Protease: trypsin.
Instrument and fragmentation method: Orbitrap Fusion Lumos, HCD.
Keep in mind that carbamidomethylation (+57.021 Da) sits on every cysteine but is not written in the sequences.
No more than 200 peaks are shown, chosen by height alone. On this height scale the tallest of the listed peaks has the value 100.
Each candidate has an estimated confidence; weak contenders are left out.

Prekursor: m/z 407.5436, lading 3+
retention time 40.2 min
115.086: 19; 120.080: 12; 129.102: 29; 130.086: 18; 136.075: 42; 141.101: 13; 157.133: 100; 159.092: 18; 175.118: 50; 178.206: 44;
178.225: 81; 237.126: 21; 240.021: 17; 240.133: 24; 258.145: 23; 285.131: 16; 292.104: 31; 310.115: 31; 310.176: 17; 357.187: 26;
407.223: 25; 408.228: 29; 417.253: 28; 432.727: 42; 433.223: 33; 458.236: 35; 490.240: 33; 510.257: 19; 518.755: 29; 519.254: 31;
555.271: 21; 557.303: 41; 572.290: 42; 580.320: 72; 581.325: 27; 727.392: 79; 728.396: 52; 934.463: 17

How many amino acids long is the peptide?
9 residues long.

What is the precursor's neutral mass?
Take the m/z, subtract 1.00728, multiply what remains by 3, and you get 1219.609 Da.

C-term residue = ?
Residue: arginine (R).

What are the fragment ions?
[(157.133, "a2"), (727.392, "y4"), (580.320, "y3"), (728.396, "y4 13C"), (175.118, "y1"), (136.075, "Y immonium"), (432.727, "y5(2+)"), (490.240, "y6(2+)"), (310.115, "int(GDH)"), (519.254, "y7(2+) 13C"), (518.755, "y7(2+)"), (417.253, "y2"), (581.325, "y3 13C"), (120.080, "F immonium")]

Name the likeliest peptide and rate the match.
AIGDHFYK[+114.0429]R (99%)